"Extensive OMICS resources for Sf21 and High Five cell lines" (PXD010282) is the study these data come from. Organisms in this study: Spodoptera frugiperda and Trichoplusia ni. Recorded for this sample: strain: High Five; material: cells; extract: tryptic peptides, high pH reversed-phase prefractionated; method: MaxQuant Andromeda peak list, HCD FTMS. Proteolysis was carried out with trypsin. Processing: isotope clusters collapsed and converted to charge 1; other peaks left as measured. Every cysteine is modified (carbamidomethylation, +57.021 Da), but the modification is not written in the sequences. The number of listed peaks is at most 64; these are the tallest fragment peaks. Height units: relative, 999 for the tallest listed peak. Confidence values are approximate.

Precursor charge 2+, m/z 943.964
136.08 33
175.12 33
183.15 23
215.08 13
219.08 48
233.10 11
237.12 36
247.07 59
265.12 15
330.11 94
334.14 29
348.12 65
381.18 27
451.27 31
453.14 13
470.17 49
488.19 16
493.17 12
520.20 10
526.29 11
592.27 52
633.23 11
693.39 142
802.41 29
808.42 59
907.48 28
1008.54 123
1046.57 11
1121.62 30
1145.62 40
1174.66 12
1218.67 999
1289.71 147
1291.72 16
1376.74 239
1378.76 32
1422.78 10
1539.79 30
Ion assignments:
imm Y: 136.08
y1: 175.12
int. MT-H2O: 215.08
a2: 219.08
int. MT: 233.10
int. TY-CO: 237.12
b2: 247.07
int. TY: 265.12
b3-H2O: 330.11
b3: 348.12
y3: 451.27
b4-H2O: 493.17
y5: 693.39
y6: 808.42
y7: 907.48
y8: 1008.54
y9: 1121.62
y10: 1218.67
y11: 1289.71
y12: 1376.74
y13: 1539.79
ID: DMTYSAPITVDIEYIR
Match probability: 99%
Alternatives: none
Monoisotopic mass: 1885.9132 Da
Matched intensity: 85%
Neutral mass: 1885.913 Da
Stretches of unproven order: D1-M2, I12-E13, Y14-I15